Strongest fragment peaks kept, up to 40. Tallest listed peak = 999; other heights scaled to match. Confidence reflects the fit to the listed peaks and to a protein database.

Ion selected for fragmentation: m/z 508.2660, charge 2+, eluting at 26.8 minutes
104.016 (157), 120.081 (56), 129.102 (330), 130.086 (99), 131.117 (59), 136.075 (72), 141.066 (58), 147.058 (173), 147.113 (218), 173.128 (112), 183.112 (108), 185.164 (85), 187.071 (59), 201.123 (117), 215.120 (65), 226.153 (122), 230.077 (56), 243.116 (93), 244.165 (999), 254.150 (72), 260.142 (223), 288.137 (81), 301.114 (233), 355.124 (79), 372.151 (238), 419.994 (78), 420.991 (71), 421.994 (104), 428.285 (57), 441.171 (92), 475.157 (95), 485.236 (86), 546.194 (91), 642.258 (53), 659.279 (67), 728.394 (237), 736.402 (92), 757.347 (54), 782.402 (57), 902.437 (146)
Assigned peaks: 129.102 [y1-H2O], 130.086 [y1-NH3], 147.113 [y1], 187.071 [int(DA)], 226.153 [y2-H2O], 230.077 [int(ND)], 244.165 [y2], 260.142 [a2], 288.137 [b2], 301.114 [int(AND)], 372.151 [int(ANDA)], 428.285 [y4], 475.157 [int(C[Propionamide]AND)], 642.258 [b6-NH3], 659.279 [b6], 728.394 [y7], 902.437 [y8]
Top candidate: IC[Propionamide]ANDAIPK
Chance of being right: 0.75
Neutral mass: 1014.517 Da

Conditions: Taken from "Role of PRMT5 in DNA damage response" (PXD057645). The sample analysed here came from Homo sapiens. The study examines PRMT5, a symmetric arginine dimethyltransferase, and its interacting nuclear and mitochondrial proteins in human cells, and evaluates arginine methylation of these partners. The digestion used trypsin. Recorded with HCD fragmentation (instrument: Orbitrap Exploris 240).